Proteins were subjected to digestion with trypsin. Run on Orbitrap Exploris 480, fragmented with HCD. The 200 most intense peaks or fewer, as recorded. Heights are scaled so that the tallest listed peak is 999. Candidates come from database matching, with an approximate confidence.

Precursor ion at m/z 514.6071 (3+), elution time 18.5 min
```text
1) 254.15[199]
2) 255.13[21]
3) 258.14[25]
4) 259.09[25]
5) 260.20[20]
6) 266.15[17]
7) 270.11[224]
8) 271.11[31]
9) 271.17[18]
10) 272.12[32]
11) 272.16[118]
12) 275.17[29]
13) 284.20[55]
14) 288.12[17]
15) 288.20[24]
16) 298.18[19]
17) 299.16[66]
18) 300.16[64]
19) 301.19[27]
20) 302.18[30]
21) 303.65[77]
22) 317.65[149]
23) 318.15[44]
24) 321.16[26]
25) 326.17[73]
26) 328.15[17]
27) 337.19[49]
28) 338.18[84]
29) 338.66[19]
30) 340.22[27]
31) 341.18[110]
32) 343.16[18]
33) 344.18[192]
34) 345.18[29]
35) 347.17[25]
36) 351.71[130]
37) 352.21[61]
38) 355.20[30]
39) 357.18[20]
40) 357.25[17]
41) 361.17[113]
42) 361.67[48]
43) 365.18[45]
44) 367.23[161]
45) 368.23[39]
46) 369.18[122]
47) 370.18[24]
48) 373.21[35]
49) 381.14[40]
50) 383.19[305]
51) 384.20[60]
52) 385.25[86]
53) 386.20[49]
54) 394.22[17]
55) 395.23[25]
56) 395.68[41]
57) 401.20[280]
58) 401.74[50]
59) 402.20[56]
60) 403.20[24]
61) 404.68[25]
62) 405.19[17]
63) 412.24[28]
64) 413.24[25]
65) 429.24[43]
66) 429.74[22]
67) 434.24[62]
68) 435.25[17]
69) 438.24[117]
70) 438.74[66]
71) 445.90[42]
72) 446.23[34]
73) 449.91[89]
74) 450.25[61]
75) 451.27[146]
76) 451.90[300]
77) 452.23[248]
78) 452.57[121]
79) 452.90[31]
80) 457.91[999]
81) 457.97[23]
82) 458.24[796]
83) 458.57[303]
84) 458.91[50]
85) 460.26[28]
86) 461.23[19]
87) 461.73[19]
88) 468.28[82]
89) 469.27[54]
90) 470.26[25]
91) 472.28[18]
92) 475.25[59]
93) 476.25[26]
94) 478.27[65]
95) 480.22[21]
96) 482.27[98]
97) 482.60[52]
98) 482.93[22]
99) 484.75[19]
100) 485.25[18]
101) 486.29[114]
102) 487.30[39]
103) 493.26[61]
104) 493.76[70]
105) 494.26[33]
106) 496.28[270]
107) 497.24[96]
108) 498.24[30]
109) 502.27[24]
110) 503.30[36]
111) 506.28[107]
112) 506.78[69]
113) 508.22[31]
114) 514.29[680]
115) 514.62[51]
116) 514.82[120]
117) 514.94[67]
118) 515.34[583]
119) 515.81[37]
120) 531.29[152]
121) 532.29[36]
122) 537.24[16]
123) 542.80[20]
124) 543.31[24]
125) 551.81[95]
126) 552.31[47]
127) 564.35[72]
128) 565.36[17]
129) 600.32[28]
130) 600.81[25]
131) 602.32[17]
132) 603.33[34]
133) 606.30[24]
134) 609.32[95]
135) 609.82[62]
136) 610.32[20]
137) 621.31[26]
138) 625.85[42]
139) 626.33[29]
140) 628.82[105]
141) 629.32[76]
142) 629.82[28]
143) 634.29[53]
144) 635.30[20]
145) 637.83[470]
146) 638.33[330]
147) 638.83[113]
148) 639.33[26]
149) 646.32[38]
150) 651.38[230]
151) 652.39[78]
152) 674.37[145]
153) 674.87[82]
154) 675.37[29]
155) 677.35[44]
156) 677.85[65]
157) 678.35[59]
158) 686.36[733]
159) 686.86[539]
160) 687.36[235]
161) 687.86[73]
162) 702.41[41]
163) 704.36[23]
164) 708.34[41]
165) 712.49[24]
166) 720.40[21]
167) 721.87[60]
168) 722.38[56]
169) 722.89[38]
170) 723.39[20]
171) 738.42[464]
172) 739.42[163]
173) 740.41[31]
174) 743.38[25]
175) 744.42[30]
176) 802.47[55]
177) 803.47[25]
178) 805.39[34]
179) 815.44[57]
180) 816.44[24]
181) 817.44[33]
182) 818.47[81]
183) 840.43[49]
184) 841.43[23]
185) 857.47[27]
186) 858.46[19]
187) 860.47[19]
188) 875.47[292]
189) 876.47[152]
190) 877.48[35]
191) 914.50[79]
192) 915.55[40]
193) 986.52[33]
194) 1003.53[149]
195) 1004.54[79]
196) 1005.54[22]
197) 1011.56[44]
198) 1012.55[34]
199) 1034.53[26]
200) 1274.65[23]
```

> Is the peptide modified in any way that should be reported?
No modification to report.

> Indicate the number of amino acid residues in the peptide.
Peptide length = 14 residues.

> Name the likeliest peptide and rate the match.
VAPGDVQHSSLLYR - 99%

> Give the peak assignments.
270.11 is PGD internal | 271.11 is PGD internal isotope | 272.12 is GDV internal | 321.16 is y2-NH3 | 338.18 is y2 | 343.16 is DVQ internal | 369.18 is PGDV internal | 370.18 is PGDV internal isotope | 429.24 is y7-H2O^2 | 434.24 is y3-NH3 | 435.25 is y3-NH3 isotope | 438.24 is y7^2 | 438.74 is y7^2 isotope | 451.27 is y3 | 457.91 is y12^3 | 458.24 is y12^3 isotope | 458.57 is y12^3 2nd isotope | 458.91 is y12^3 3rd isotope | 480.22 is DVQH internal | 493.26 is y8-H2O^2 | 493.76 is y8-H2O^2 isotope | 502.27 is y8^2 | 542.80 is y9-H2O^2 | 551.81 is y9^2 | 552.31 is y9^2 isotope | 564.35 is y4 | 565.36 is y4 isotope | 600.32 is y10-H2O^2 | 609.32 is y10^2 | 609.82 is y10^2 isotope | 610.32 is y10^2 2nd isotope | 628.82 is y11-H2O^2 | 629.32 is y11-H2O^2 isotope | 629.82 is y11-H2O^2 2nd isotope | 637.83 is y11^2 | 638.33 is y11^2 isotope | 638.83 is y11^2 2nd isotope | 639.33 is y11^2 3rd isotope | 651.38 is y5 | 652.39 is y5 isotope | 677.35 is y12-H2O^2 | 677.85 is y12-NH3^2 | 678.35 is y12-NH3^2 isotope | 686.36 is y12^2 | 686.86 is y12^2 isotope | 687.36 is y12^2 2nd isotope | 687.86 is y12^2 3rd isotope | 720.40 is y6-H2O | 721.87 is y13^2 | 722.38 is y13^2 isotope | 738.42 is y6 | 739.42 is y6 isotope | 857.47 is y7-H2O | 875.47 is y7 | 876.47 is y7 isotope | 877.48 is y7 2nd isotope | 1003.53 is y8 | 1004.54 is y8 isotope | 1005.54 is y8 2nd isotope | 1274.65 is y11